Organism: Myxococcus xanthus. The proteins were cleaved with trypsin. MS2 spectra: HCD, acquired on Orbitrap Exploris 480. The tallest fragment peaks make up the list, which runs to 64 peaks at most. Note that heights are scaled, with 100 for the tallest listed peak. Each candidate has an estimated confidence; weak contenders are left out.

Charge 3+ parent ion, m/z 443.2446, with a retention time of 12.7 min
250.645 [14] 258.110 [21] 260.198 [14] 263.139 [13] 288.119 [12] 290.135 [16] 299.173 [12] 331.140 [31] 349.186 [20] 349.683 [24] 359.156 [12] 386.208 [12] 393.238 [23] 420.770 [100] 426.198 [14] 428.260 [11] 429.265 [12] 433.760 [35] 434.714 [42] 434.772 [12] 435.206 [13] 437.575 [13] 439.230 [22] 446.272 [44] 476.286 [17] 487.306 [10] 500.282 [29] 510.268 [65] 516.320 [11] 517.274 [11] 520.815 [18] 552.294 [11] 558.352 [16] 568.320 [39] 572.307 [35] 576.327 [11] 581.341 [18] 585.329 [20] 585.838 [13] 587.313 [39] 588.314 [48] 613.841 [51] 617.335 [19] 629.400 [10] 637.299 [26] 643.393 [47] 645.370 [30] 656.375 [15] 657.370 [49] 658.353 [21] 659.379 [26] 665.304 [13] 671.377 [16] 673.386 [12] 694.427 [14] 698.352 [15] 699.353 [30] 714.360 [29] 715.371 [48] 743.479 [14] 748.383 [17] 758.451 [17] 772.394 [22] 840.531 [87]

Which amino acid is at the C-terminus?
Lysine (K).

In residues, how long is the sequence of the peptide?
13 amino acid residues.

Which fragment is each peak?
int GEA 258.110
y2 260.198
b3 288.119
int ANL 299.173
b4 359.156
y8++ 420.770
precursor-NH3+++ 437.575
y9-H2O++ 476.286
y10++ 520.815
y11-H2O++ 576.327
int PGKANL 581.341
y11++ 585.329
y12++ 613.841
y7 743.479
y8 840.531

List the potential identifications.
TGEAEPGKANLLK
How sure: near certain